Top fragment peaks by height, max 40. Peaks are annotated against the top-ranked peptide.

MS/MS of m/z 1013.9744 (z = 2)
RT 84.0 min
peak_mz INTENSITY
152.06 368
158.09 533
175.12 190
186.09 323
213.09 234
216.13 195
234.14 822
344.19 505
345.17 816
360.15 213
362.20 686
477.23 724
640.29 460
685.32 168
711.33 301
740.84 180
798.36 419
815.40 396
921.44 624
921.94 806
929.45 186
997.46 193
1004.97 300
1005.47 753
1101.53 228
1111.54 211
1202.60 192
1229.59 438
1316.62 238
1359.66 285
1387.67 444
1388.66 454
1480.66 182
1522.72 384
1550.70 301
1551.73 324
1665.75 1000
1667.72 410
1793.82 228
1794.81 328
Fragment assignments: {"234.14": "y2 +SK", "362.20": "y3 +Q", "477.23": "y4 +D", "640.29": "y5 +Y", "711.33": "y6 +A", "798.36": "y7 +S", "997.46": "y9 +AQ", "685.32": "y12++ +RDT", "815.40": "y14++ +FL", "921.44": "y16++ +PD", "186.09": "b2 +NA", "929.45": "b8", "1101.53": "b10 +TA", "1229.59": "b11 +Q", "1316.62": "b12 +S", "1387.67": "b13 +A", "1665.75": "b15 +YD", "1793.82": "b16 +Q", "216.13": "y2-H2O", "344.19": "y3-H2O", "345.17": "y3-NH3", "158.09": "a2", "1359.66": "a13", "1004.97": "precursor-H2O++", "1005.47": "precursor-NH3++", "213.09": "internal PD", "360.15": "internal PDF", "921.94": "y16++ 13C", "1388.66": "b13 13C", "1794.81": "b16 13C"}
Match: NAPDFLRDTAQSAYDQSK, 0.99
Modified residues: none
Elemental formula: C86H131N25O32
Theoretical neutral mass: 2025.9392 Da
Precursor error: -2.4 ppm
Share of listed intensity explained: 83%
Cleavages seen: 12 of 17
Source protein: Guanine deaminase (SPO2956, Q5LP92)
Residues: 165-182
Organism: Ruegeria pomeroyi
Precursor neutral mass: 2025.934 Da
Stretches of unproven order: N1-A2, P3-D4, F5-L6, R7-D8, S17-K18

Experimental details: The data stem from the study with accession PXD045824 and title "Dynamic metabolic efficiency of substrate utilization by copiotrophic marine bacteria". The study covers Alteromonas macleodii and Ruegeria pomeroyi DSS-3. Experimental condition: strain: DSS-3; material: cells; medium: glucose + acetate. Protein digestion was performed with trypsin. Data were collected on Orbitrap Fusion.